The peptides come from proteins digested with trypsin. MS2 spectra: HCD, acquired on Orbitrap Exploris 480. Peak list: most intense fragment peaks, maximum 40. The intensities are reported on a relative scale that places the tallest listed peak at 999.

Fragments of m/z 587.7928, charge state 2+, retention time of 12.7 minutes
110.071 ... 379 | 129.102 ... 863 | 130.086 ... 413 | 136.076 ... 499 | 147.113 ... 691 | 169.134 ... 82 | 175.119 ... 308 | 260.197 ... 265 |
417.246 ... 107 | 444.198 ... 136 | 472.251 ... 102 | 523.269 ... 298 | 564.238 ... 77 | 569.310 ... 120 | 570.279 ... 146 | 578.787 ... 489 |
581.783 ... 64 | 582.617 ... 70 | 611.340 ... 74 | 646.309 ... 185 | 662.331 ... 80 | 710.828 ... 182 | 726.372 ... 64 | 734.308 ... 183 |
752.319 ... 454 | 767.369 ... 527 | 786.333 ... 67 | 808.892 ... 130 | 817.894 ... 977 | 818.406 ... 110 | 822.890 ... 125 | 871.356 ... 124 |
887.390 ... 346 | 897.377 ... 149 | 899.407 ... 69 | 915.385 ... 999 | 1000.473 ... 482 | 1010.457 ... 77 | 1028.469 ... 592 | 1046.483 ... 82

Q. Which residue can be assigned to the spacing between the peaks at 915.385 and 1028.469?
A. A gap of 113.084 fits leucine or isoleucine (L/I), residue mass 113.084.

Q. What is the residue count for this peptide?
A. Length: 9 residues.

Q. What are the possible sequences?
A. EYRDSTYLK, probability 0.99

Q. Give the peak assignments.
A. y1-H2O 129.102, y1-NH3 130.086, immonium Y 136.076, y1 147.113, y2 260.197, y8++ 523.269, b4 564.238, precursor-H2O++ 578.787, y5 611.340, y6 726.372, b6-H2O 734.308, b6 752.319, a7 887.390, b7-H2O 897.377, b7 915.385, a8 1000.473, b8-H2O 1010.457, b8 1028.469

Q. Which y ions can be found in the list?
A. y1, y2, y5, y6 and y8.

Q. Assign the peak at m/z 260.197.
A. You are looking at y2 at m/z 260.197, which corresponds to the last 2 residues (LK), charge 1+.

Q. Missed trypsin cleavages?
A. No cut occurred after R3, so the count is 1.

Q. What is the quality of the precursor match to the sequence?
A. That is an error of +3.8 ppm, since the calculated m/z is 587.7906.